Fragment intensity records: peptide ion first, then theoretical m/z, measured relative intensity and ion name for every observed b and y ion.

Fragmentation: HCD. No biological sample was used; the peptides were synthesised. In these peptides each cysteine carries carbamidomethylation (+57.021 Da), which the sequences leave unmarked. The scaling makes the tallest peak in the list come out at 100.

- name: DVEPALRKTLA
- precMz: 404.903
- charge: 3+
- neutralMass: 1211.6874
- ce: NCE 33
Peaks
x:869.557 | h:4 | ann:y8
x:772.504 | h:16 | ann:y7
x:701.467 | h:9 | ann:y6
x:588.383 | h:5 | ann:y5
x:499.803 | h:7 | ann:y9++
x:435.282 | h:100 | ann:y8++
x:432.282 | h:37 | ann:y4
x:386.756 | h:10 | ann:y7++
x:351.237 | h:4 | ann:y6++
x:344.145 | h:1 | ann:b3
x:304.187 | h:2 | ann:y3
x:294.695 | h:1 | ann:y5++
x:215.103 | h:26 | ann:b2
x:203.139 | h:18 | ann:y2
END

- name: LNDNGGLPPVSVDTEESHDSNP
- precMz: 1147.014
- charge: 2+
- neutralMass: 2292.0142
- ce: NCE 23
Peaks
x:1836.825 | h:3 | ann:y18
x:1779.803 | h:2 | ann:y17
x:1722.782 | h:2 | ann:y16
x:1637.765 | h:1 | ann:b16
x:1609.698 | h:100 | ann:y15
x:1512.645 | h:6 | ann:y14
x:1316.524 | h:16 | ann:y12
x:1278.632 | h:2 | ann:b13
x:1229.492 | h:3 | ann:y11
x:1163.605 | h:5 | ann:b12
x:1130.423 | h:6 | ann:y10
x:1089.483 | h:51 | ann:b21++
x:1064.537 | h:2 | ann:b11
x:1033.451 | h:2 | ann:y20++
x:1032.461 | h:4 | ann:b20++
x:1015.396 | h:5 | ann:y9
x:988.945 | h:2 | ann:b19++
x:977.505 | h:10 | ann:b10
x:975.937 | h:3 | ann:y19++
x:914.349 | h:1 | ann:y8
x:805.352 | h:15 | ann:y15++
x:785.306 | h:2 | ann:y7
x:781.384 | h:2 | ann:b8
x:684.331 | h:25 | ann:b7
x:571.247 | h:4 | ann:b6
x:514.226 | h:2 | ann:b5
x:457.204 | h:3 | ann:b4
END

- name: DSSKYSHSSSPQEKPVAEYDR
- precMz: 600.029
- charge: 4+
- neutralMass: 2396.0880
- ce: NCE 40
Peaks
x:1331.659 | h:3 | ann:y11
x:1291.555 | h:1 | ann:b12
x:1106.548 | h:6 | ann:y9
x:1066.444 | h:4 | ann:b10
x:977.505 | h:6 | ann:y8
x:892.380 | h:2 | ann:b8
x:865.411 | h:2 | ann:y15++
x:849.410 | h:100 | ann:y7
x:805.348 | h:5 | ann:b7
x:796.881 | h:5 | ann:y14++
x:761.361 | h:2 | ann:y20+++
x:753.365 | h:11 | ann:y13++
x:752.357 | h:25 | ann:y6
x:710.802 | h:2 | ann:b13++
x:709.849 | h:3 | ann:y12++
x:668.289 | h:6 | ann:b6
x:666.333 | h:12 | ann:y11++
x:653.289 | h:59 | ann:y5
x:646.281 | h:3 | ann:b12++
x:582.252 | h:16 | ann:y4
x:581.257 | h:2 | ann:b5
x:577.276 | h:2 | ann:y15+++
x:549.253 | h:2 | ann:b15+++
x:533.725 | h:5 | ann:b10++
x:490.209 | h:3 | ann:b9++
x:489.256 | h:4 | ann:y8++
x:453.209 | h:16 | ann:y3
x:446.693 | h:4 | ann:b8++
x:444.558 | h:2 | ann:y11+++
x:425.209 | h:13 | ann:y7++
x:412.207 | h:1 | ann:y10+++
x:403.177 | h:6 | ann:b7++
x:290.146 | h:2 | ann:y2
x:203.066 | h:8 | ann:b2
x:175.119 | h:32 | ann:y1
END

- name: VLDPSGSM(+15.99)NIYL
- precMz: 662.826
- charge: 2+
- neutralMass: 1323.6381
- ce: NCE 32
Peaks
x:1030.487 | h:50 | ann:b10
x:917.403 | h:69 | ann:b9
x:803.360 | h:26 | ann:b8
x:328.187 | h:43 | ann:b3
x:295.165 | h:100 | ann:y2
x:213.160 | h:65 | ann:b2
x:132.102 | h:77 | ann:y1
END

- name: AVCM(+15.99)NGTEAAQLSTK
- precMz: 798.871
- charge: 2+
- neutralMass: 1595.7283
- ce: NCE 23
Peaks
x:1426.630 | h:2 | ann:y13
x:1349.582 | h:2 | ann:b13
x:1266.599 | h:9 | ann:y12
x:1262.550 | h:7 | ann:b12
x:1149.466 | h:4 | ann:b11
x:1119.564 | h:15 | ann:y11
x:1021.408 | h:5 | ann:b10
x:1005.521 | h:14 | ann:y10
x:950.371 | h:2 | ann:b9
x:948.500 | h:7 | ann:y9
x:879.333 | h:4 | ann:b8
x:847.452 | h:10 | ann:y8
x:763.353 | h:1 | ann:y14++
x:750.291 | h:2 | ann:b7
x:718.409 | h:12 | ann:y7
x:713.819 | h:100 | ann:y13++
x:649.243 | h:2 | ann:b6
x:647.372 | h:10 | ann:y6
x:592.222 | h:8 | ann:b5
x:576.335 | h:11 | ann:y5
x:478.179 | h:5 | ann:b4
x:448.277 | h:16 | ann:y4
x:335.193 | h:22 | ann:y3
x:331.143 | h:14 | ann:b3
x:248.160 | h:9 | ann:y2
x:171.113 | h:1 | ann:b2
x:147.113 | h:4 | ann:y1
END

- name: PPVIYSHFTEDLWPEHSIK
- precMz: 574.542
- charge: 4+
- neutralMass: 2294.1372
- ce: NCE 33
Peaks
x:1399.689 | h:1 | ann:b12
x:1354.664 | h:1 | ann:y11
x:1286.605 | h:3 | ann:b11
x:1009.547 | h:1 | ann:y8
x:941.488 | h:3 | ann:b8
x:896.462 | h:4 | ann:y7
x:863.415 | h:1 | ann:y14++
x:794.420 | h:7 | ann:b7
x:710.383 | h:61 | ann:y6
x:700.348 | h:7 | ann:b12++
x:677.836 | h:2 | ann:y11++
x:657.361 | h:3 | ann:b6
x:643.806 | h:100 | ann:b11++
x:613.330 | h:7 | ann:y5
x:586.293 | h:7 | ann:b10++
x:570.329 | h:2 | ann:b5
x:521.771 | h:9 | ann:b9++
x:501.249 | h:1 | ann:y12+++
x:484.288 | h:13 | ann:y4
x:471.248 | h:7 | ann:b8++
x:448.735 | h:2 | ann:y7++
x:407.265 | h:3 | ann:b4
x:397.713 | h:8 | ann:b7++
x:355.695 | h:20 | ann:y6++
x:347.229 | h:5 | ann:y3
x:294.181 | h:3 | ann:b3
x:260.197 | h:1 | ann:y2
x:242.648 | h:1 | ann:y4++
x:195.113 | h:1 | ann:b2
x:147.113 | h:5 | ann:y1
END

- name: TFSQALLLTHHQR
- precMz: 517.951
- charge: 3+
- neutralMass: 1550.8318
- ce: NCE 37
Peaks
x:1088.632 | h:32 | ann:y9
x:1017.595 | h:30 | ann:y8
x:904.511 | h:68 | ann:y7
x:791.427 | h:92 | ann:y6
x:725.899 | h:1 | ann:y12++
x:678.343 | h:100 | ann:y5
x:652.365 | h:21 | ann:y11++
x:625.338 | h:1 | ann:b11++
x:608.849 | h:3 | ann:y10++
x:577.295 | h:60 | ann:y4
x:544.820 | h:25 | ann:y9++
x:535.251 | h:1 | ann:b5
x:509.301 | h:19 | ann:y8++
x:452.759 | h:24 | ann:y7++
x:440.236 | h:53 | ann:y3
x:396.217 | h:21 | ann:y6++
x:339.675 | h:16 | ann:y5++
x:336.155 | h:4 | ann:b3
x:303.178 | h:27 | ann:y2
x:289.151 | h:15 | ann:y4++
x:249.123 | h:38 | ann:b2
x:220.622 | h:2 | ann:y3++
x:175.119 | h:26 | ann:y1
END

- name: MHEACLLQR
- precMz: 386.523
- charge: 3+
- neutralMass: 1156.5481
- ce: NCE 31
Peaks
x:742.301 | h:6 | ann:b6
x:689.376 | h:1 | ann:y5
x:629.217 | h:32 | ann:b5
x:529.346 | h:27 | ann:y4
x:469.186 | h:32 | ann:b4
x:416.262 | h:100 | ann:y3
x:398.149 | h:43 | ann:b3
x:315.112 | h:2 | ann:b5++
x:303.178 | h:81 | ann:y2
x:269.107 | h:46 | ann:b2
x:235.097 | h:1 | ann:b4++
x:208.634 | h:4 | ann:y3++
x:175.119 | h:61 | ann:y1
END

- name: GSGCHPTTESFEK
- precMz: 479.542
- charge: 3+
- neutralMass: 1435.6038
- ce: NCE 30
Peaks
x:938.447 | h:58 | ann:y8
x:841.394 | h:9 | ann:y7
x:740.346 | h:18 | ann:y6
x:690.298 | h:9 | ann:y12++
x:646.782 | h:100 | ann:y11++
x:639.298 | h:14 | ann:y5
x:618.272 | h:25 | ann:y10++
x:538.256 | h:26 | ann:y9++
x:510.256 | h:25 | ann:y4
x:469.727 | h:15 | ann:y8++
x:276.155 | h:10 | ann:y2
x:202.082 | h:7 | ann:b3
x:147.113 | h:33 | ann:y1
x:145.061 | h:39 | ann:b2
END

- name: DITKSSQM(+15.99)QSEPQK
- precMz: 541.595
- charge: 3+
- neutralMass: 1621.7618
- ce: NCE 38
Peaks
x:1165.515 | h:13 | ann:y10
x:863.393 | h:7 | ann:y7
x:760.384 | h:9 | ann:b7
x:716.357 | h:13 | ann:y6
x:697.833 | h:10 | ann:y12++
x:647.309 | h:7 | ann:y11++
x:588.299 | h:34 | ann:y5
x:501.267 | h:8 | ann:y4
x:372.224 | h:100 | ann:y3
x:275.171 | h:8 | ann:y2
x:229.118 | h:22 | ann:b2
x:147.113 | h:32 | ann:y1
END

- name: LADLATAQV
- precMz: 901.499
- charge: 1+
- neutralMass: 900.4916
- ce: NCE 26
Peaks
x:784.420 | h:81 | ann:b8
x:717.378 | h:6 | ann:y7
x:656.361 | h:100 | ann:b7
x:602.351 | h:10 | ann:y6
x:585.324 | h:93 | ann:b6
x:489.267 | h:32 | ann:y5
x:484.277 | h:98 | ann:b5
x:418.230 | h:43 | ann:y4
x:413.239 | h:45 | ann:b4
x:317.182 | h:14 | ann:y3
x:300.155 | h:81 | ann:b3
x:246.145 | h:43 | ann:y2
x:185.128 | h:14 | ann:b2
END